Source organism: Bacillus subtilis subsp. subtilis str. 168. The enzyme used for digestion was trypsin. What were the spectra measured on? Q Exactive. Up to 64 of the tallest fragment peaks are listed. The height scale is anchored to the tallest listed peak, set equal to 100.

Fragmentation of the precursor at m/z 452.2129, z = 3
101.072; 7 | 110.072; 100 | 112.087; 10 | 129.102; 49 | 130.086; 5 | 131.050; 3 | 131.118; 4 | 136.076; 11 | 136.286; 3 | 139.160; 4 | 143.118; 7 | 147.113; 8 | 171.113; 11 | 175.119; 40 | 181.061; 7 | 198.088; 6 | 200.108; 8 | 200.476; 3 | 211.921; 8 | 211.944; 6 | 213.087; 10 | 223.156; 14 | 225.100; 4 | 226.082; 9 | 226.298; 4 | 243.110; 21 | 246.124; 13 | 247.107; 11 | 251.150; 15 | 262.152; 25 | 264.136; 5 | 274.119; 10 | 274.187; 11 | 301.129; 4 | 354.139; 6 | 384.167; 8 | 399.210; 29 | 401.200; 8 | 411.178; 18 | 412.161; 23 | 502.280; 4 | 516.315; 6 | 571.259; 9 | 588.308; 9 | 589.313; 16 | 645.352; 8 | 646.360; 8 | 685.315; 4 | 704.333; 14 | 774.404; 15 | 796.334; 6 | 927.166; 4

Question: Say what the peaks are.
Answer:
  175.119 y1 +R
  262.152 y2 +S
  399.210 y3 +H
  200.108 y3^2
  571.259 y5 +GD
  796.334 y7-17
  274.119 b2-18
  411.178 b3-18
  412.161 b3-17
  101.072 a1
  264.136 a2
  223.156 int. HL-28
  225.100 int. HS
  243.110 int. QN
  251.150 int. HL
  301.129 int. YH
  110.072 H immonium
  112.087 R-17 immonium
  136.076 Y immonium

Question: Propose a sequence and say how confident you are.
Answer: {"QYHLQNGDHSR": 0.99}